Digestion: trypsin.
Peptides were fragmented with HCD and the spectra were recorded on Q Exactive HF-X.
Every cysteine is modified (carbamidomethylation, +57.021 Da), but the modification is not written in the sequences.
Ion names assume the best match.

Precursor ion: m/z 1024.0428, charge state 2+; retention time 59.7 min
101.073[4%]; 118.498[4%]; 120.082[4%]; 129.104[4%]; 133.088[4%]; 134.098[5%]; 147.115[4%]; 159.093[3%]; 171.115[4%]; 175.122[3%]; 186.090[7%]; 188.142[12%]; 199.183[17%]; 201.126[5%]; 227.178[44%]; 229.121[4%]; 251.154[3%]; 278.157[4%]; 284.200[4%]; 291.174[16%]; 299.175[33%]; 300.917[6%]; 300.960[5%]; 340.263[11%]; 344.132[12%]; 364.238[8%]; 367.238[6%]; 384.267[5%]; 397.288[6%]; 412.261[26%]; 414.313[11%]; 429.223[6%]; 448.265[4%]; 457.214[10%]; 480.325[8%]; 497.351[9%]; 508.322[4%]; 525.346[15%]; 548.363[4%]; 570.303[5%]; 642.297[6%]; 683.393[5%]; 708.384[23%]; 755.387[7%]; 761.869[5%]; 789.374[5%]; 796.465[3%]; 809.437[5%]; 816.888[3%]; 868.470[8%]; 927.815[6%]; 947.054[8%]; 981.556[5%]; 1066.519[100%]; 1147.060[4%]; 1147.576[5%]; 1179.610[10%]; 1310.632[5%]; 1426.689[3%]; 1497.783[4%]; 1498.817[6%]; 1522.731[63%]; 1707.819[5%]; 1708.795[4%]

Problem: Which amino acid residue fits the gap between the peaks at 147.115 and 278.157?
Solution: The gap equals 131.042 and corresponds to methionine (M), which has a residue mass of 131.040.

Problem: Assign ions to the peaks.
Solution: y(1)+ (147.115), y(2)+ (278.157), y(4)+ (448.265), y(6)+ (708.384), y(7)+ (809.437), y(9)+ (1066.519), y(10)+ (1179.610), y(13)+ (1522.731), y(13)++ (761.869), y(15)+ (1707.819), b(2)+ (227.178), b(3)+ (340.263), b(4)+ (397.288), b(5)+ (525.346), b(8)+ (868.470), b(9)+ (981.556), y(1)-H2O+ (129.104), y(14)-H2O++ (816.888), b(5)-NH3+ (508.322), a(2)+ (199.183), a(5)+ (497.351), IG internal (171.115), GQ internal (186.090), LIG internal (284.200), IGQ internal (299.175), PDM internal (344.132), LIGQ internal (412.261), PDMI internal (457.214), immonium Q (101.073)

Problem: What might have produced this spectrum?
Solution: LLIGQPDMIPCTPYGIMK
ID confidence: 99%

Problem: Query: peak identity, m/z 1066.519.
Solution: The peak at m/z 1066.519 is y(9)+: the last 9 residues (PCTPYGIMK), charge 1+.

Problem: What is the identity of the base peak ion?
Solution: The peak at m/z 1066.519 is the ion y(9)+, which here means the last 9 residues (PCTPYGIMK), charge 1+.

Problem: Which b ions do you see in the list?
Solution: b2, b3, b4, b5, b8 and b9.

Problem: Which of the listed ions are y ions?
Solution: y1, y2, y4, y6, y7, y9, y10, y13 and y15.